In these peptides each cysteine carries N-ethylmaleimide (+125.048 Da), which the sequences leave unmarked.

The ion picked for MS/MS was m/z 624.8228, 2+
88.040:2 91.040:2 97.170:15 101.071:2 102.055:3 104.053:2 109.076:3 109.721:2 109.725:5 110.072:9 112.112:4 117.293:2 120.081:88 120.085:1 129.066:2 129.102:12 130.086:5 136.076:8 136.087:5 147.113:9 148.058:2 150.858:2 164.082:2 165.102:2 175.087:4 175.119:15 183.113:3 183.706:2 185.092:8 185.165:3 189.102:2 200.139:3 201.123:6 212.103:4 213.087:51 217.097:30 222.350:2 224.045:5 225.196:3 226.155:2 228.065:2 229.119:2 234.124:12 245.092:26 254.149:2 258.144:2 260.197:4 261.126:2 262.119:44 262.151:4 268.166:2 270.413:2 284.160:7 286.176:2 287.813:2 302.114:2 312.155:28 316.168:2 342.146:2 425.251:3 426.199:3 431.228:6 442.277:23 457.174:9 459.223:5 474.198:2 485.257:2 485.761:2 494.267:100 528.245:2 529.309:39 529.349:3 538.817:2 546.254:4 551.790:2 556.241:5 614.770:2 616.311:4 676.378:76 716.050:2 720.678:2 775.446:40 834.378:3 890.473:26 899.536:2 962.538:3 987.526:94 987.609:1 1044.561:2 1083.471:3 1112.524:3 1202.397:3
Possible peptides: {"FNPDVFSPGIR": 0.99}
Modified residues: none
Chemical formula: C58H85N15O16
Calculated mass: 1247.6299 Da
Intensity explained: 76%
Bond coverage: 7 of 10
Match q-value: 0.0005
Protein's organism: Drosophila melanogaster
Stretches of unproven order: F1-N2, P8-I10
Identified fragments: 88.040 imm. D; 120.081 imm. F; 175.119 y1; 185.092 SP internal; 212.103 NP internal; 213.087 PD internal; 234.124 a2; 245.092 b2-NH3; 262.119 b2; 268.166 PGI internal; 312.155 PDV internal; 342.146 b3-NH3; 425.251 y4-NH3; 426.199 NPDV internal; 431.228 VFSP internal; 442.277 y4; 457.174 b4-NH3; 459.223 PDVF internal; 474.198 b4; 485.257 y9-H2O++; 485.761 y9-H2O++ 13C; 494.267 y9++; 529.309 y5; 546.254 PDVFS internal; 556.241 b5-NH3; 616.311 parent-NH3++; 676.378 y6; 775.446 y7; 890.473 y8; 987.526 y9

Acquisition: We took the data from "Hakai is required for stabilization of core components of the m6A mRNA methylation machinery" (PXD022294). Material from Drosophila melanogaster was analysed. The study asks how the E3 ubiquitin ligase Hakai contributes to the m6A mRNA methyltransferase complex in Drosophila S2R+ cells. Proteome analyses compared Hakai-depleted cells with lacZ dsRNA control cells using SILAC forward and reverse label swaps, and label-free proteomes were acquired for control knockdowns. Conditions of this sample: strain: S2R+; material: cells; genotype: control knockdown (lacZ dsRNA). The protein sample was treated with trypsin for digestion. Recorded with HCD fragmentation (instrument: Q Exactive Plus).